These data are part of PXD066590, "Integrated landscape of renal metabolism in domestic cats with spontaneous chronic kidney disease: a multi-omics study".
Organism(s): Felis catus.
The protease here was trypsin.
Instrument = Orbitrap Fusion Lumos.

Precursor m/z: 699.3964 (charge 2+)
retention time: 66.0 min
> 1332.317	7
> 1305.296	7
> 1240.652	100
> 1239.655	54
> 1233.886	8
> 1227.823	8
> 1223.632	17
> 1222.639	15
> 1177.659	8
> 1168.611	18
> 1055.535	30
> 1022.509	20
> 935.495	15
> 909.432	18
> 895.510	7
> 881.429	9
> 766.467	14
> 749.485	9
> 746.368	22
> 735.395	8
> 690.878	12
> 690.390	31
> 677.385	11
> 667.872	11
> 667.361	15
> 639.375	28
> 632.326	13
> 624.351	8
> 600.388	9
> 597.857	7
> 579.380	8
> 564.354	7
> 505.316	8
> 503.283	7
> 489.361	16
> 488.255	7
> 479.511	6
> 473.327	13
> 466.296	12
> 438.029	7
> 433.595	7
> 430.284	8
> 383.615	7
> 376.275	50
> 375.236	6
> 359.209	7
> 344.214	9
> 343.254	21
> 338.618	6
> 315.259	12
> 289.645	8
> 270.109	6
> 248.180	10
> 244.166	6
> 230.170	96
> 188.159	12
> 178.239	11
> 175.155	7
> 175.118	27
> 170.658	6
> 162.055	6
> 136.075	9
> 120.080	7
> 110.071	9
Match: (+229.16)-LC(+57.02)ENYIK(+229.16) (very high, 99%)
Precursor error: -0.6 ppm; Bonds covered: 6 of 6; Organism: Felis catus; Residues whose order the peaks leave open: none
Interpreted peaks: {"136.075": "imm Y", "230.170": "tag ion", "315.259": "a1", "343.254": "b1", "376.275": "y1", "489.361": "y2", "503.283": "b2", "632.326": "b3", "690.390": "p-H2O^2", "690.878": "p-NH3^2", "746.368": "b4", "766.467": "y4", "895.510": "y5", "909.432": "b5", "1022.509": "b6", "1055.535": "y6"}